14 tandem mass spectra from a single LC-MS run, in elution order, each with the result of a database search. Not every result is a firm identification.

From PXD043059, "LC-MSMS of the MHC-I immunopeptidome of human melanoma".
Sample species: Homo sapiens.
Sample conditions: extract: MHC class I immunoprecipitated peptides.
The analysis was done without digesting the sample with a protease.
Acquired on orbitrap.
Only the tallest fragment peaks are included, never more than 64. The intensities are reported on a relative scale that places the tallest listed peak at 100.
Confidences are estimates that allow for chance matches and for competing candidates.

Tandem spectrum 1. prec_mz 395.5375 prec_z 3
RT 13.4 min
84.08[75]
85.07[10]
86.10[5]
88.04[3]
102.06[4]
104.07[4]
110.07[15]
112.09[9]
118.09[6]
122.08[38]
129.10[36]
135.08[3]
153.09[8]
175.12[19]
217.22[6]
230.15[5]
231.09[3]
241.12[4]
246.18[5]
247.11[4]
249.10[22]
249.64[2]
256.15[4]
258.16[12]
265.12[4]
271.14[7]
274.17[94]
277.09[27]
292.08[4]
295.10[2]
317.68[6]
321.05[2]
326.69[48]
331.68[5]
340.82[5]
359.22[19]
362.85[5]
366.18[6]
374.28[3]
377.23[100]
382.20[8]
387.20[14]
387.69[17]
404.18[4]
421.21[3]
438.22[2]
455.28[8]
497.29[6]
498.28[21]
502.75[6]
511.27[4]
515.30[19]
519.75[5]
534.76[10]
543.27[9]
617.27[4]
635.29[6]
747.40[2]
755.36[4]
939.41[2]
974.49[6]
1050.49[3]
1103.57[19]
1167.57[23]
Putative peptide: KEYM[+15.9949]ENKKV (confidence 90%)
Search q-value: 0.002
Protein's organism: Homo sapiens
Stretches of unproven order: K1-Y3, M4-N6
Peaks accounted for:
84.08[75] immonium K-NH3
85.07[10] ?
86.10[5] ?
88.04[3] ?
102.06[4] immonium E
104.07[4] ?
110.07[15] ?
112.09[9] ?
118.09[6] y1
122.08[38] ?
129.10[36] ?
135.08[3] ?
153.09[8] ?
175.12[19] ?
217.22[6] ?
230.15[5] a2
231.09[3] ?
241.12[4] b2-NH3
246.18[5] y2
247.11[4] ?
249.10[22] ?
249.64[2] ?
256.15[4] ?
258.16[12] ?
265.12[4] ?
271.14[7] ?
274.17[94] ?
277.09[27] ?
292.08[4] ?
295.10[2] ?
317.68[6] ?
321.05[2] ?
326.69[48] ?
331.68[5] ?
340.82[5] ?
359.22[19] ?
362.85[5] ?
366.18[6] ?
374.28[3] y3
377.23[100] ?
382.20[8] ?
387.20[14] ?
387.69[17] ?
404.18[4] b3-NH3
421.21[3] b3
438.22[2] ?
455.28[8] ?
497.29[6] ?
498.28[21] ?
502.75[6] ?
511.27[4] ?
515.30[19] ?
519.75[5] y8-H2O 2+
534.76[10] ?
543.27[9] ?
617.27[4] ?
635.29[6] ?
747.40[2] ?
755.36[4] ?
939.41[2] b7
974.49[6] ?
1050.49[3] b8-NH3
1103.57[19] ?
1167.57[23] ?

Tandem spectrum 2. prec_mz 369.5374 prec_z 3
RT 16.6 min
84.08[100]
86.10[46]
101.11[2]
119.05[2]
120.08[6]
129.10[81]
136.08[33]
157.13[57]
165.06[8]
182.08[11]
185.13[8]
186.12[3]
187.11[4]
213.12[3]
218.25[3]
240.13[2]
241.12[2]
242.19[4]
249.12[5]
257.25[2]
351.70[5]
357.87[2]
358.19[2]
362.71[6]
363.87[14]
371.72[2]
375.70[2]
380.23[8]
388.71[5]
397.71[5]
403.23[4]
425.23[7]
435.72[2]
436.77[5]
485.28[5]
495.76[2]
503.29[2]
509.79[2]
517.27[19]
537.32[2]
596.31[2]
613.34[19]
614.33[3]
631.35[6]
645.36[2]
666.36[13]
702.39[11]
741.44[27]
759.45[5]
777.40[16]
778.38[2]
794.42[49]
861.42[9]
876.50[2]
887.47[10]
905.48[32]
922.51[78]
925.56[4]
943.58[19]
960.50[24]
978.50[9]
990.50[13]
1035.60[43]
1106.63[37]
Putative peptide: KEFGKNREV (confidence 90%)
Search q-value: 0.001
Protein's organism: Homo sapiens
Stretches of unproven order: G4-K5, R7-V9
Peaks accounted for:
84.08[100] immonium K-NH3
86.10[46] ?
101.11[2] a1
119.05[2] ?
120.08[6] immonium F
129.10[81] ?
136.08[33] ?
157.13[57] ?
165.06[8] ?
182.08[11] ?
185.13[8] ?
186.12[3] ?
187.11[4] ?
213.12[3] ?
218.25[3] ?
240.13[2] b2-H2O
241.12[2] b2-NH3
242.19[4] ?
249.12[5] ?
257.25[2] ?
351.70[5] y6 2+
357.87[2] ?
358.19[2] ?
362.71[6] ?
363.87[14] p-NH3 3+
371.72[2] ?
375.70[2] ?
380.23[8] ?
388.71[5] ?
397.71[5] ?
403.23[4] y3
425.23[7] y7 2+
435.72[2] ?
436.77[5] ?
485.28[5] ?
495.76[2] ?
503.29[2] ?
509.79[2] ?
517.27[19] y4
537.32[2] ?
596.31[2] ?
613.34[19] ?
614.33[3] ?
631.35[6] ?
645.36[2] ?
666.36[13] ?
702.39[11] y6
741.44[27] ?
759.45[5] ?
777.40[16] ?
778.38[2] ?
794.42[49] ?
861.42[9] ?
876.50[2] ?
887.47[10] ?
905.48[32] ?
922.51[78] ?
925.56[4] ?
943.58[19] ?
960.50[24] y8-H2O
978.50[9] y8
990.50[13] ?
1035.60[43] ?
1106.63[37] ?

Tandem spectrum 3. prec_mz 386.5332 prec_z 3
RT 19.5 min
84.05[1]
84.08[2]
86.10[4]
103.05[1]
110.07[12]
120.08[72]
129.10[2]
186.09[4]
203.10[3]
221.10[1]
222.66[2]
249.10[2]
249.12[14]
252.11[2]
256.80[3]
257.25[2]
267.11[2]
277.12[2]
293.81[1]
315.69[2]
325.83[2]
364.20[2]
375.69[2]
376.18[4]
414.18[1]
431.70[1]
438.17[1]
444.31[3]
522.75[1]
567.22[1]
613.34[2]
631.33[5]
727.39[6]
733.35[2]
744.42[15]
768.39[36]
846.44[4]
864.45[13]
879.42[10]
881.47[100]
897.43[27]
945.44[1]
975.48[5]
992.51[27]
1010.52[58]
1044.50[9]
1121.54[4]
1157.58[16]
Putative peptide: FEHNGERRI (confidence 99%)
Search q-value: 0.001
Protein's organism: Homo sapiens
Stretches of unproven order: G5-E6, R7-I9
Peaks accounted for:
84.05[1] immonium E-H2O
84.08[2] ?
86.10[4] immonium L/I
103.05[1] ?
110.07[12] immonium H
120.08[72] immonium F
129.10[2] ?
186.09[4] ?
203.10[3] ?
221.10[1] ?
222.66[2] y3 2+
249.10[2] internal EH-H2O
249.12[14] a2
252.11[2] internal HN
256.80[3] ?
257.25[2] ?
267.11[2] internal EH
277.12[2] b2
293.81[1] ?
315.69[2] y5 2+
325.83[2] ?
364.20[2] y6-NH3 2+
375.69[2] ?
376.18[4] ?
414.18[1] b3
431.70[1] ?
438.17[1] ?
444.31[3] y3
522.75[1] ?
567.22[1] ?
613.34[2] y5-NH3
631.33[5] ?
727.39[6] y6-NH3
733.35[2] ?
744.42[15] y6
768.39[36] ?
846.44[4] ?
864.45[13] y7-NH3
879.42[10] ?
881.47[100] y7
897.43[27] ?
945.44[1] ?
975.48[5] ?
992.51[27] y8-H2O
1010.52[58] y8
1044.50[9] ?
1121.54[4] ?
1157.58[16] p

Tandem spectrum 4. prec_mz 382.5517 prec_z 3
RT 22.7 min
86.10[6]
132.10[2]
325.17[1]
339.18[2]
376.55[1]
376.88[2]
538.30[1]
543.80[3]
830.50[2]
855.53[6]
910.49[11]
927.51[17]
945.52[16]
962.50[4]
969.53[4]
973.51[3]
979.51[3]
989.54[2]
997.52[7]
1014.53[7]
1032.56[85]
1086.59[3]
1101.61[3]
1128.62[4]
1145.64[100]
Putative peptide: no reliable match

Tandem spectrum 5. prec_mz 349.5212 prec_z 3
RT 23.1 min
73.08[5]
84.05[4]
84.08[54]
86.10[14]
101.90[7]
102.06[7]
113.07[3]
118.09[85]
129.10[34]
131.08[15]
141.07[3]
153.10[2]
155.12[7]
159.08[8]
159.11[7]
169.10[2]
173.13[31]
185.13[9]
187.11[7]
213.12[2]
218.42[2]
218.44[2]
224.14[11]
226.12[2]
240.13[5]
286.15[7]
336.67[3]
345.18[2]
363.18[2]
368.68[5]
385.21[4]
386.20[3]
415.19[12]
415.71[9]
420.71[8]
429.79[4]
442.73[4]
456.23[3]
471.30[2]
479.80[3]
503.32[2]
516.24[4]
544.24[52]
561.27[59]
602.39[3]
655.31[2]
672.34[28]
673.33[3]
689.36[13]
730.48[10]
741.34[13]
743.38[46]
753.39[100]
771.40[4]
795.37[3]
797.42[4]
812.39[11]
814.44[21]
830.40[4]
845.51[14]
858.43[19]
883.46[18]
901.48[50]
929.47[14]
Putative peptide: REEEKVSAV (confidence 99%)
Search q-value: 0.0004
Protein's organism: Homo sapiens
Stretches of unproven order: R1-E2
Peaks accounted for:
73.08[5] ?
84.05[4] immonium E-H2O
84.08[54] immonium K-NH3
86.10[14] ?
101.90[7] ?
102.06[7] immonium E
113.07[3] ?
118.09[85] y1
129.10[34] ?
131.08[15] ?
141.07[3] ?
153.10[2] ?
155.12[7] ?
159.08[8] ?
159.11[7] ?
169.10[2] ?
173.13[31] ?
185.13[9] ?
187.11[7] ?
213.12[2] ?
218.42[2] ?
218.44[2] ?
224.14[11] ?
226.12[2] ?
240.13[5] ?
286.15[7] b2
336.67[3] b5 2+
345.18[2] ?
363.18[2] ?
368.68[5] ?
385.21[4] ?
386.20[3] b6 2+
415.19[12] b3
415.71[9] ?
420.71[8] b7-H2O 2+
429.79[4] ?
442.73[4] ?
456.23[3] b8-H2O 2+
471.30[2] ?
479.80[3] ?
503.32[2] y5
516.24[4] a4
544.24[52] b4
561.27[59] ?
602.39[3] ?
655.31[2] b5-NH3
672.34[28] b5
673.33[3] ?
689.36[13] ?
730.48[10] ?
741.34[13] ?
743.38[46] ?
753.39[100] b6-H2O
771.40[4] b6
795.37[3] ?
797.42[4] ?
812.39[11] ?
814.44[21] ?
830.40[4] ?
845.51[14] ?
858.43[19] b7
883.46[18] ?
901.48[50] a8
929.47[14] b8

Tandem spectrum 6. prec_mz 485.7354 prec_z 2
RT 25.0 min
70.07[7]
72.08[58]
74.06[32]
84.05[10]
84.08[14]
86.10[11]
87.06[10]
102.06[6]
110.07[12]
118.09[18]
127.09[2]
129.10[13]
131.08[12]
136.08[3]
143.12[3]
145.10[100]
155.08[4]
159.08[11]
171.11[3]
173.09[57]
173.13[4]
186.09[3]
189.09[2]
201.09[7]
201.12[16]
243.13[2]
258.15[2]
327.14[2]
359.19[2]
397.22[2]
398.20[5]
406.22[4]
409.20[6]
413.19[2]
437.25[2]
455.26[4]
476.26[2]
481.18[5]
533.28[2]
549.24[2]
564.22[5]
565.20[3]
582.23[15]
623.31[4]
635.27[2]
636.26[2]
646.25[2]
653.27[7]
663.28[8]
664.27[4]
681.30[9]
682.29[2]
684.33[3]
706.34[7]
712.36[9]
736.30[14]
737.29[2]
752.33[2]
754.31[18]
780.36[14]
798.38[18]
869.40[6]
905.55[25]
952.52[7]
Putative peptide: TANNDHTVV (confidence 99%)
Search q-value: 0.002
Protein's organism: Homo sapiens
Stretches of unproven order: N4-D5
Peaks accounted for:
70.07[7] ?
72.08[58] immonium V
74.06[32] a1
84.05[10] ?
84.08[14] ?
86.10[11] ?
87.06[10] immonium N
102.06[6] ?
110.07[12] immonium H
118.09[18] y1
127.09[2] ?
129.10[13] ?
131.08[12] ?
136.08[3] ?
143.12[3] ?
145.10[100] a2
155.08[4] b2-H2O
159.08[11] ?
171.11[3] ?
173.09[57] b2
173.13[4] internal TV-CO
186.09[3] internal AN
189.09[2] ?
201.09[7] ?
201.12[16] internal TV
243.13[2] ?
258.15[2] ?
327.14[2] b6 2+
359.19[2] ?
397.22[2] ?
398.20[5] ?
406.22[4] ?
409.20[6] ?
413.19[2] ?
437.25[2] y4-H2O
455.26[4] y4
476.26[2] ?
481.18[5] internal NNDH
533.28[2] ?
549.24[2] ?
564.22[5] ?
565.20[3] ?
582.23[15] ?
623.31[4] ?
635.27[2] ?
636.26[2] ?
646.25[2] ?
653.27[7] b6
663.28[8] ?
664.27[4] ?
681.30[9] ?
682.29[2] ?
684.33[3] y6
706.34[7] ?
712.36[9] ?
736.30[14] b7-H2O
737.29[2] b7-NH3
752.33[2] ?
754.31[18] b7
780.36[14] y7-H2O
798.38[18] y7
869.40[6] y8
905.55[25] ?
952.52[7] ?

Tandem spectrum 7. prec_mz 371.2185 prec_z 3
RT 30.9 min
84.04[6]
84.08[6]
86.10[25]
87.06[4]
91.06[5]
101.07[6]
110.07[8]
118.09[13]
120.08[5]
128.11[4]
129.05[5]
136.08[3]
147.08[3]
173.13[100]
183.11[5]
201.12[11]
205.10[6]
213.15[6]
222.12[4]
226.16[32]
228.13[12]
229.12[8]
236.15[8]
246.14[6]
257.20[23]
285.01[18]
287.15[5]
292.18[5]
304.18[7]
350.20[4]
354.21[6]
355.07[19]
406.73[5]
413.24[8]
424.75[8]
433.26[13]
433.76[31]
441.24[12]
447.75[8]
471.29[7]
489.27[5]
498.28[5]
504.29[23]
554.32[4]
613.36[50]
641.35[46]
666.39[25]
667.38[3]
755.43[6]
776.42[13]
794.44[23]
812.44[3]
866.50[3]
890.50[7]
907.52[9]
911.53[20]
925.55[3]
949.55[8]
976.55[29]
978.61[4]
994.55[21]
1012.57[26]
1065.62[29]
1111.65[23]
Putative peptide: SLFRHPKQV (confidence 99%)
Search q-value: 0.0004
Protein's organism: Homo sapiens
Stretches of unproven order: S1-L2, F3-R4, P6-K7
Peaks accounted for:
84.04[6] immonium Q-NH3
84.08[6] immonium K-NH3
86.10[25] immonium L/I
87.06[4] ?
91.06[5] ?
101.07[6] immonium Q
110.07[8] immonium H
118.09[13] y1
120.08[5] immonium F
128.11[4] ?
129.05[5] ?
136.08[3] ?
147.08[3] ?
173.13[100] a2
183.11[5] b2-H2O
201.12[11] b2
205.10[6] ?
213.15[6] ?
222.12[4] ?
226.16[32] internal PK
228.13[12] y2-H2O
229.12[8] y2-NH3
236.15[8] y4 2+
246.14[6] y2
257.20[23] ?
285.01[18] ?
287.15[5] ?
292.18[5] ?
304.18[7] internal FR
350.20[4] ?
354.21[6] internal PKQ
355.07[19] ?
406.73[5] ?
413.24[8] ?
424.75[8] b7-H2O 2+
433.26[13] ?
433.76[31] b7 2+
441.24[12] internal FRH
447.75[8] y7-NH3 2+
471.29[7] y4
489.27[5] b8-NH3 2+
498.28[5] ?
504.29[23] b4
554.32[4] internal LFRH
613.36[50] a5
641.35[46] b5
666.39[25] ?
667.38[3] ?
755.43[6] ?
776.42[13] ?
794.44[23] ?
812.44[3] ?
866.50[3] b7
890.50[7] ?
907.52[9] ?
911.53[20] y7
925.55[3] ?
949.55[8] ?
976.55[29] b8-H2O
978.61[4] ?
994.55[21] b8
1012.57[26] ?
1065.62[29] ?
1111.65[23] ?

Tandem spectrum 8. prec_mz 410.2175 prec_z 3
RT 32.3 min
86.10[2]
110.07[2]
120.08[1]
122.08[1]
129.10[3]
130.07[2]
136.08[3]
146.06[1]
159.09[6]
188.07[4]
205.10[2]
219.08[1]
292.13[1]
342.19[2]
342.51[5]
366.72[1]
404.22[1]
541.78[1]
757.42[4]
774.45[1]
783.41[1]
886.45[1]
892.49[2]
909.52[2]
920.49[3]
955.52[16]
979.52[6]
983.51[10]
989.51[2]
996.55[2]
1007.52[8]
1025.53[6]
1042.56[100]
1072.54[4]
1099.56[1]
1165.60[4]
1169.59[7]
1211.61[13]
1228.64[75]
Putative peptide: RAYARRYSW (confidence 90%)
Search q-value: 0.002
Protein's organism: Homo sapiens
Stretches of unproven order: A2-R6
Peaks accounted for:
86.10[2] ?
110.07[2] ?
120.08[1] ?
122.08[1] ?
129.10[3] ?
130.07[2] ?
136.08[3] immonium Y
146.06[1] ?
159.09[6] immonium W
188.07[4] ?
205.10[2] y1
219.08[1] ?
292.13[1] y2
342.19[2] ?
342.51[5] ?
366.72[1] ?
404.22[1] p-H2O 3+
541.78[1] ?
757.42[4] b6-NH3
774.45[1] b6
783.41[1] ?
886.45[1] ?
892.49[2] ?
909.52[2] ?
920.49[3] b7-NH3
955.52[16] ?
979.52[6] ?
983.51[10] ?
989.51[2] ?
996.55[2] ?
1007.52[8] b8-NH3
1025.53[6] ?
1042.56[100] ?
1072.54[4] y8
1099.56[1] ?
1165.60[4] ?
1169.59[7] ?
1211.61[13] ?
1228.64[75] p

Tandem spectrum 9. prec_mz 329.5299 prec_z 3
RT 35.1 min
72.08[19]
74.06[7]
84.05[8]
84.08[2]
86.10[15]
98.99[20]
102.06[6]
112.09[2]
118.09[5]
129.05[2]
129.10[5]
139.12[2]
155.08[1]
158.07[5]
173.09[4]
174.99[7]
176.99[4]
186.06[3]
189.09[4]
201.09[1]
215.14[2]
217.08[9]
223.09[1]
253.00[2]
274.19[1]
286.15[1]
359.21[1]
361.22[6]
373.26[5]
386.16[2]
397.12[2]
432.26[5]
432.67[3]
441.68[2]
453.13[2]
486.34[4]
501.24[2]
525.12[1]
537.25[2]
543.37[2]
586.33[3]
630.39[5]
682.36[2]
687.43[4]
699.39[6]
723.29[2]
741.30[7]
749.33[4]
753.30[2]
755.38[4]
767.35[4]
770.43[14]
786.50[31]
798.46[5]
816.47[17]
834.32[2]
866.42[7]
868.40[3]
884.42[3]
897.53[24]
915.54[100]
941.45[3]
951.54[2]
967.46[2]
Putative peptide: AERSGLRVV (confidence 99%)
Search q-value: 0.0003
Protein's organism: Homo sapiens
Stretches of unproven order: none
Peaks accounted for:
72.08[19] immonium V
74.06[7] ?
84.05[8] immonium E-H2O
84.08[2] ?
86.10[15] immonium L/I
98.99[20] ?
102.06[6] immonium E
112.09[2] immonium R-NH3
118.09[5] y1
129.05[2] ?
129.10[5] ?
139.12[2] ?
155.08[1] ?
158.07[5] ?
173.09[4] a2
174.99[7] ?
176.99[4] ?
186.06[3] ?
189.09[4] ?
201.09[1] b2
215.14[2] ?
217.08[9] ?
223.09[1] ?
253.00[2] ?
274.19[1] ?
286.15[1] internal ER
359.21[1] ?
361.22[6] ?
373.26[5] y3
386.16[2] ?
397.12[2] ?
432.26[5] ?
432.67[3] ?
441.68[2] ?
453.13[2] ?
486.34[4] y4
501.24[2] b5
525.12[1] ?
537.25[2] ?
543.37[2] y5
586.33[3] ?
630.39[5] y6
682.36[2] ?
687.43[4] ?
699.39[6] ?
723.29[2] ?
741.30[7] ?
749.33[4] ?
753.30[2] ?
755.38[4] ?
767.35[4] ?
770.43[14] b7
786.50[31] y7
798.46[5] ?
816.47[17] ?
834.32[2] ?
866.42[7] ?
868.40[3] ?
884.42[3] ?
897.53[24] y8-H2O
915.54[100] y8
941.45[3] ?
951.54[2] ?
967.46[2] ?

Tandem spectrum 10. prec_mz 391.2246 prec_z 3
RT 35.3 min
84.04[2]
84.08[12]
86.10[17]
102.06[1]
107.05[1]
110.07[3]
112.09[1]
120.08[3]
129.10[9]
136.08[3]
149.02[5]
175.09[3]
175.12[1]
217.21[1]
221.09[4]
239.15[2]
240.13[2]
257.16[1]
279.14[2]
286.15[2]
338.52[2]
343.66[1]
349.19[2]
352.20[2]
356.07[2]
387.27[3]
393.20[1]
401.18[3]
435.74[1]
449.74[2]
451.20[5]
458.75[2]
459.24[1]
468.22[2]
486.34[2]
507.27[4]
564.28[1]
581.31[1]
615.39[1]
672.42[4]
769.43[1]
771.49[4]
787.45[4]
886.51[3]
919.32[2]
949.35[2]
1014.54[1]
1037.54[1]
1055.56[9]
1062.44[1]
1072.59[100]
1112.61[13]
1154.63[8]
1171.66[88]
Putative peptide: REDREVLRV (confidence 90%)
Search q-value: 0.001
Protein's organism: Homo sapiens
Stretches of unproven order: R1-E2, R8-V9
Peaks accounted for:
84.04[2] immonium E-H2O
84.08[12] ?
86.10[17] immonium L/I
102.06[1] immonium E
107.05[1] ?
110.07[3] ?
112.09[1] immonium R-NH3
120.08[3] ?
129.10[9] ?
136.08[3] ?
149.02[5] ?
175.09[3] ?
175.12[1] ?
217.21[1] ?
221.09[4] ?
239.15[2] ?
240.13[2] ?
257.16[1] y2-NH3
279.14[2] b4 2+
286.15[2] b2
338.52[2] ?
343.66[1] b5 2+
349.19[2] ?
352.20[2] ?
356.07[2] ?
387.27[3] y3
393.20[1] b6 2+
401.18[3] b3
435.74[1] ?
449.74[2] b7 2+
451.20[5] ?
458.75[2] ?
459.24[1] ?
468.22[2] ?
486.34[2] y4
507.27[4] ?
564.28[1] ?
581.31[1] ?
615.39[1] y5
672.42[4] ?
769.43[1] ?
771.49[4] y6
787.45[4] ?
886.51[3] y7
919.32[2] ?
949.35[2] ?
1014.54[1] ?
1037.54[1] b8-NH3
1055.56[9] ?
1062.44[1] ?
1072.59[100] ?
1112.61[13] ?
1154.63[8] ?
1171.66[88] p

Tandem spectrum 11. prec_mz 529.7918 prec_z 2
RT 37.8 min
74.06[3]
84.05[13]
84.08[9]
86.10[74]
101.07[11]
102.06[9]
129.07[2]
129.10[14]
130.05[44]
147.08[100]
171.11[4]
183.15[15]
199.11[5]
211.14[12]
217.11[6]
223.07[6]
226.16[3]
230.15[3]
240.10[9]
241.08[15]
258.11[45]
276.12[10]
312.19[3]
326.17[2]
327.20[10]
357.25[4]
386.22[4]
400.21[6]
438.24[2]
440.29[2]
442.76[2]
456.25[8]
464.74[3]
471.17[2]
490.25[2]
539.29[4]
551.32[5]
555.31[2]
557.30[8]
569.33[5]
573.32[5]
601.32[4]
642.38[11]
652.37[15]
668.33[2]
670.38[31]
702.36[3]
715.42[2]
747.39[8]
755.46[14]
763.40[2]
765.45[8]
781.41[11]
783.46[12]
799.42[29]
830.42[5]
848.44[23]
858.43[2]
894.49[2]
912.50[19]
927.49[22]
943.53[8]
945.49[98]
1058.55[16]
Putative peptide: LPTKETIEQ (confidence 99%)
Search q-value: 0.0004
Protein's organism: Homo sapiens
Stretches of unproven order: none
Peaks accounted for:
74.06[3] immonium T
84.05[13] immonium E-H2O
84.08[9] immonium K-NH3
86.10[74] immonium L/I
101.07[11] immonium Q
102.06[9] immonium E
129.07[2] y1-H2O
129.10[14] ?
130.05[44] y1-NH3
147.08[100] y1
171.11[4] internal PT-CO
183.15[15] a2
199.11[5] internal PT
211.14[12] b2
217.11[6] ?
223.07[6] ?
226.16[3] ?
230.15[3] internal TK
240.10[9] ?
241.08[15] ?
258.11[45] y2-H2O
276.12[10] y2
312.19[3] b3
326.17[2] ?
327.20[10] internal PTK
357.25[4] ?
386.22[4] ?
400.21[6] ?
438.24[2] ?
440.29[2] b4
442.76[2] ?
456.25[8] internal PTKE
464.74[3] y8-NH3 2+
471.17[2] ?
490.25[2] y4
539.29[4] ?
551.32[5] b5-H2O
555.31[2] ?
557.30[8] internal PTKET
569.33[5] b5
573.32[5] ?
601.32[4] ?
642.38[11] a6
652.37[15] b6-H2O
668.33[2] ?
670.38[31] b6
702.36[3] ?
715.42[2] ?
747.39[8] y6
755.46[14] ?
763.40[2] ?
765.45[8] b7-H2O
781.41[11] ?
783.46[12] b7
799.42[29] ?
830.42[5] ?
848.44[23] y7
858.43[2] ?
894.49[2] b8-H2O
912.50[19] b8
927.49[22] y8-H2O
943.53[8] ?
945.49[98] y8
1058.55[16] ?

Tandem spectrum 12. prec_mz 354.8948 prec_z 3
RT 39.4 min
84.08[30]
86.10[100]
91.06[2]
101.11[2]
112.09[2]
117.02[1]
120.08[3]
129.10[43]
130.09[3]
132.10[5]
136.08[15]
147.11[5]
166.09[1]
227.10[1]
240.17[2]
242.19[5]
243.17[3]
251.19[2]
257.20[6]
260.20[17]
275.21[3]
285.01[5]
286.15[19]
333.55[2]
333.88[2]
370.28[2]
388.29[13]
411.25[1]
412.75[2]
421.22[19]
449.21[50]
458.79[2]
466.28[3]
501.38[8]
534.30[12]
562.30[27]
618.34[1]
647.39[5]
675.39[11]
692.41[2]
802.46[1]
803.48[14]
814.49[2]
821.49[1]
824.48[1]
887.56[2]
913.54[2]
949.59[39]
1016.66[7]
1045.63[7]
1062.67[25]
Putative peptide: REYLIKKI (confidence 99%)
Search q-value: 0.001
Protein's organism: Homo sapiens
Stretches of unproven order: R1-E2
Peaks accounted for:
84.08[30] immonium K-NH3
86.10[100] immonium L/I
91.06[2] ?
101.11[2] immonium K
112.09[2] immonium R-NH3
117.02[1] ?
120.08[3] ?
129.10[43] ?
130.09[3] ?
132.10[5] y1
136.08[15] immonium Y
147.11[5] ?
166.09[1] ?
227.10[1] ?
240.17[2] ?
242.19[5] y2-H2O
243.17[3] y2-NH3
251.19[2] y4 2+
257.20[6] internal KK
260.20[17] y2
275.21[3] ?
285.01[5] ?
286.15[19] b2
333.55[2] ?
333.88[2] ?
370.28[2] y3-H2O
388.29[13] y3
411.25[1] ?
412.75[2] ?
421.22[19] a3
449.21[50] b3
458.79[2] ?
466.28[3] ?
501.38[8] y4
534.30[12] a4
562.30[27] b4
618.34[1] ?
647.39[5] a5
675.39[11] b5
692.41[2] ?
802.46[1] ?
803.48[14] b6
814.49[2] ?
821.49[1] ?
824.48[1] ?
887.56[2] ?
913.54[2] ?
949.59[39] ?
1016.66[7] ?
1045.63[7] ?
1062.67[25] p

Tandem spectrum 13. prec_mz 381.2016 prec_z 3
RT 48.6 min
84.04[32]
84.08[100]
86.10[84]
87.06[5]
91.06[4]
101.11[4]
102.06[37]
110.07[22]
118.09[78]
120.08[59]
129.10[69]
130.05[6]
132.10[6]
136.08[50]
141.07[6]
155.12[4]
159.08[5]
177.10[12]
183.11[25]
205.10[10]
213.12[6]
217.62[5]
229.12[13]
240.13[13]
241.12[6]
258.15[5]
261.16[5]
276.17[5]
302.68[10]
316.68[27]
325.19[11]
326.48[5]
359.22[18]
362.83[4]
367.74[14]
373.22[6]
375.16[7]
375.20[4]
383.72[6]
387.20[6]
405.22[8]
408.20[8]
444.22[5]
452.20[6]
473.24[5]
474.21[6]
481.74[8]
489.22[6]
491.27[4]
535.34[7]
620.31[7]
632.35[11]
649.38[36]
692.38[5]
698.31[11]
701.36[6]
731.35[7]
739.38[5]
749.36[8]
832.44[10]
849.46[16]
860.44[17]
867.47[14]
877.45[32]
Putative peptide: KEFKGFGTEV (confidence 90%)
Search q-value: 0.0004
Protein's organism: Homo sapiens
Stretches of unproven order: K1-E2, K4-E9
Peaks accounted for:
84.04[32] immonium E-H2O
84.08[100] immonium K-NH3
86.10[84] ?
87.06[5] ?
91.06[4] ?
101.11[4] a1
102.06[37] immonium E
110.07[22] ?
118.09[78] y1
120.08[59] immonium F
129.10[69] ?
130.05[6] ?
132.10[6] ?
136.08[50] ?
141.07[6] ?
155.12[4] ?
159.08[5] ?
177.10[12] ?
183.11[25] ?
205.10[10] ?
213.12[6] ?
217.62[5] ?
229.12[13] y2-H2O
240.13[13] b2-H2O
241.12[6] b2-NH3
258.15[5] b2
261.16[5] ?
276.17[5] ?
302.68[10] ?
316.68[27] ?
325.19[11] ?
326.48[5] ?
359.22[18] ?
362.83[4] ?
367.74[14] ?
373.22[6] ?
375.16[7] ?
375.20[4] p-H2O 3+
383.72[6] ?
387.20[6] b3-H2O
405.22[8] b3
408.20[8] ?
444.22[5] ?
452.20[6] ?
473.24[5] ?
474.21[6] ?
481.74[8] ?
489.22[6] ?
491.27[4] ?
535.34[7] ?
620.31[7] ?
632.35[11] ?
649.38[36] ?
692.38[5] ?
698.31[11] ?
701.36[6] ?
731.35[7] ?
739.38[5] ?
749.36[8] ?
832.44[10] ?
849.46[16] ?
860.44[17] ?
867.47[14] ?
877.45[32] b8-H2O

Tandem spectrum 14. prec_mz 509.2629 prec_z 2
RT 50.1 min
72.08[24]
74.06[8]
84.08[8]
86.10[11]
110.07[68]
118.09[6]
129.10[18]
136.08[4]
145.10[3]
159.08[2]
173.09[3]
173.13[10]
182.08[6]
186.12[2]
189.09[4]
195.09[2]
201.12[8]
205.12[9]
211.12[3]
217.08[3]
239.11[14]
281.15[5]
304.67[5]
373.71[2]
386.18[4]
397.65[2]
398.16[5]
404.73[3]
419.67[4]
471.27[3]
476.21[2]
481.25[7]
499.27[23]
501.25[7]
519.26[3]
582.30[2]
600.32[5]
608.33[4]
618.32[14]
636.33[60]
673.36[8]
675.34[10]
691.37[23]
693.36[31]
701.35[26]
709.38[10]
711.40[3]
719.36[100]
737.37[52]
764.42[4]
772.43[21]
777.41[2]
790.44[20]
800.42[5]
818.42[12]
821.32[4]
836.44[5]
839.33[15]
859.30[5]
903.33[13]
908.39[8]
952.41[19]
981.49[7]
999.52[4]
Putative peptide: HTFLHTVY (confidence 99%)
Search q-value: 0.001
Protein's organism: Homo sapiens
Stretches of unproven order: H1-T2
Peaks accounted for:
72.08[24] immonium V
74.06[8] immonium T
84.08[8] ?
86.10[11] immonium L/I
110.07[68] immonium H
118.09[6] ?
129.10[18] ?
136.08[4] immonium Y
145.10[3] ?
159.08[2] ?
173.09[3] ?
173.13[10] internal TV-CO
182.08[6] y1
186.12[2] ?
189.09[4] ?
195.09[2] ?
201.12[8] internal TV
205.12[9] ?
211.12[3] a2
217.08[3] ?
239.11[14] b2
281.15[5] y2
304.67[5] ?
373.71[2] ?
386.18[4] b3
397.65[2] ?
398.16[5] ?
404.73[3] ?
419.67[4] ?
471.27[3] a4
476.21[2] ?
481.25[7] b4-H2O
499.27[23] b4
501.25[7] ?
519.26[3] y4
582.30[2] ?
600.32[5] ?
608.33[4] a5
618.32[14] b5-H2O
636.33[60] b5
673.36[8] ?
675.34[10] ?
691.37[23] ?
693.36[31] ?
701.35[26] ?
709.38[10] a6
711.40[3] ?
719.36[100] b6-H2O
737.37[52] b6
764.42[4] ?
772.43[21] ?
777.41[2] ?
790.44[20] ?
800.42[5] ?
818.42[12] ?
821.32[4] ?
836.44[5] b7
839.33[15] ?
859.30[5] ?
903.33[13] ?
908.39[8] ?
952.41[19] ?
981.49[7] ?
999.52[4] ?